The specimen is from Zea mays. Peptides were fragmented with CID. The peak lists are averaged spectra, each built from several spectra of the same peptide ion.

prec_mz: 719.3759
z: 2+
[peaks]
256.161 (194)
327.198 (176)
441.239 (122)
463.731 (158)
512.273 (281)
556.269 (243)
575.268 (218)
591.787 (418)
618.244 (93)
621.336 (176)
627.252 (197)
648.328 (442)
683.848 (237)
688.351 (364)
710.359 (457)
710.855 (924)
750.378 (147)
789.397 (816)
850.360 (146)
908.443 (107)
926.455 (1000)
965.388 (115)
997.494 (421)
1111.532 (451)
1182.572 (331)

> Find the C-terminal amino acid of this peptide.
Arginine (R).

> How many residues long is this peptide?
It has 14 residues.

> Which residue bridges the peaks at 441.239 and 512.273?
The spacing comes out at 71.034. That corresponds to alanine (A), residue mass 71.037.

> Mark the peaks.
y5 at 575.268, y6 +L at 688.351, y7 +T at 789.397, y8 +H at 926.455, y8^2 at 463.731, y9 +A at 997.494, y10 +N at 1111.532, y10^2 at 556.269, y11 +A at 1182.572, y11^2 at 591.787, y12^2 +I at 648.328, y13^2 +A at 683.848, b3 +AAI at 256.161, b4 +A at 327.198, b5 +N at 441.239, b6 +A at 512.273, b8 +HT at 750.378, y8-18 at 908.443, p-18^2 at 710.359, p-17^2 at 710.855

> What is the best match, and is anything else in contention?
{"AAIANAHTLEEAAR": 0.99}

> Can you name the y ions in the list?
y5, y6, y7, y8, y9, y10, y11, y12 and y13.